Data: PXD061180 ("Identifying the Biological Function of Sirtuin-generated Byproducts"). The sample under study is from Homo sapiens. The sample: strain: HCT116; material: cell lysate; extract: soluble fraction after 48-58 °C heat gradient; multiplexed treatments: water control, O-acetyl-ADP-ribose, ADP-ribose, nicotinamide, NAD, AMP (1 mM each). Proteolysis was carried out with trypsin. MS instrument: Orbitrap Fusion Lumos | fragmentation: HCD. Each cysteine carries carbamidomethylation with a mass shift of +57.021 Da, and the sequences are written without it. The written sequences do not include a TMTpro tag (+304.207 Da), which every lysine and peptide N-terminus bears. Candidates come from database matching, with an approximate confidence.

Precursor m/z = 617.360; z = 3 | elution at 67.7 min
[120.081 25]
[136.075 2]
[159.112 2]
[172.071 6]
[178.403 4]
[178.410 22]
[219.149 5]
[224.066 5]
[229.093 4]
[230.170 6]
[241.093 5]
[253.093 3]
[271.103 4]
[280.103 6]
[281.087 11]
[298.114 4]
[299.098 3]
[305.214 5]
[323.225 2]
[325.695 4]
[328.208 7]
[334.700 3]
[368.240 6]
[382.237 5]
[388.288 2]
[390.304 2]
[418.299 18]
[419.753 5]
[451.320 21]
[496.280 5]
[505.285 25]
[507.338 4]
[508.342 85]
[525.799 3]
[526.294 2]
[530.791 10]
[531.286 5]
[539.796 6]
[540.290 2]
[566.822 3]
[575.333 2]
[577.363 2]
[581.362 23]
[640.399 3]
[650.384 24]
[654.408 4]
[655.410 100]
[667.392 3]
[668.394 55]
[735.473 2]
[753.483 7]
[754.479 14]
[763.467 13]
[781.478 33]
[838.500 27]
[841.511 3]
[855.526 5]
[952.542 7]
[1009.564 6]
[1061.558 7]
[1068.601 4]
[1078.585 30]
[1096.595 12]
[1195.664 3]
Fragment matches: 451.320 (y1 +K), 508.342 (y2 +G), 655.410 (y3 +F), 328.208 (y3^2+), 754.479 (y4 +V), 841.511 (y5 +S), 418.299 (b1 +L), 581.362 (b2 +Y), 668.394 (b3 +S), 781.478 (b4 +I), 838.500 (b5 +G), 952.542 (b6 +N), 1009.564 (b7 +G), 1096.595 (b8 +S), 1195.664 (b9 +V), 526.294 (y8-H2O^2+), 650.384 (b3-H2O), 763.467 (b4-H2O), 1078.585 (b8-H2O), 390.304 (a1), 640.399 (a3), 753.483 (a4), 1068.601 (a8), 172.071 (GN internal), 229.093 (GNG internal), 120.081 (immonium F), 136.075 (immonium Y), 305.214 (cleaved tag)
Putative peptide: LYSIGNGSVFGK
Conf.: 99%
PTMs: only the fixed ones; Monoisotopic mass: 1849.0595 Da; Matched intensity: 74%; Backbone bonds with an ion: 11 of 11; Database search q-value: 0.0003; From protein: Malate dehydrogenase, cytoplasmic (MDH1, P40925); Position in protein: 21-32; Measured neutral mass: 1849.058 Da; Termini: one end was not made by the enzyme